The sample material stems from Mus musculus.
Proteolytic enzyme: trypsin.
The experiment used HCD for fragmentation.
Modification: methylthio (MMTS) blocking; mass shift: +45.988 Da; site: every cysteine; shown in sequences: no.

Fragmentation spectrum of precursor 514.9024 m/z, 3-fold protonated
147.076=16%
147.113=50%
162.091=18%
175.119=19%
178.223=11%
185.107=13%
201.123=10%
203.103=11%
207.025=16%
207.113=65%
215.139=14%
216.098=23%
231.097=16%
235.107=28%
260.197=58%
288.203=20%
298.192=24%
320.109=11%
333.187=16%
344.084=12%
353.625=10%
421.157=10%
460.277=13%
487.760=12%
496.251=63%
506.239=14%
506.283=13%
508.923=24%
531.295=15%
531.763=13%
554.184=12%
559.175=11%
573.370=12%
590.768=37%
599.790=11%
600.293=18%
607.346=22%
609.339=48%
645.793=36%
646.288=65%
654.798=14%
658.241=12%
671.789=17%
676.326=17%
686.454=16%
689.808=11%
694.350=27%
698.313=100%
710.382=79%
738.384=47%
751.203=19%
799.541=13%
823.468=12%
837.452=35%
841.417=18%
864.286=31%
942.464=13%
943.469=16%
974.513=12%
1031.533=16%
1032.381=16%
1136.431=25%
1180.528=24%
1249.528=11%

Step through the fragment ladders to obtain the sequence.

From precursor m/z 514.9024 and charge 3+, the neutral mass comes to 1541.685 Da.

The y-ion series, read from the C-terminus, with a start of 19.018 (water plus a proton):
y1 147.113: +128.095 = K
y2 260.197: +113.084 = L/I
y4 460.277: +200.080 = possibly A + E (order not shown)
y5 607.346: +147.069 = F
y6 738.384: +131.038 = M
y7 837.452: +99.068 = V
y8 974.513: +137.061 = H
y9 1031.533: +57.020 = G
y10 1180.528: +148.995 = C(+45.99)
From the end of the y ladder to the whole peptide (MH+): 362.16 = residues not identified by this step

Putting the steps together: (362.16 Da)CGHVMF(200.080 Da)LK. This is not a full sequence. L stands for leucine or isoleucine, which have the same mass.

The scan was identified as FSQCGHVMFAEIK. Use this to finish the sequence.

FSQ accounts for the 362.16 gap (calc. 362.159).
AE accounts for the 200.080 gap (calc. 200.080).
The peptide's calculated mass is 1541.683 Da.

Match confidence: 99%
Fragment assignments: 698.31: y12 2+, 646.29: y11-NH3 2+, 207.11: a2, 260.20: y2, 147.11: y1, 738.38: y6, 590.77: y10 2+, 645.79: y11-H2O 2+, 837.45: y7, 235.11: b2, 1180.53: y10, 216.10: SQ internal, 607.35: y5, 1031.53: y9, 207.03: CG internal, 654.80: y11 2+, 460.28: y4, 487.76: y8 2+, 344.08: CGH internal, 974.51: y8, 353.63: b6 2+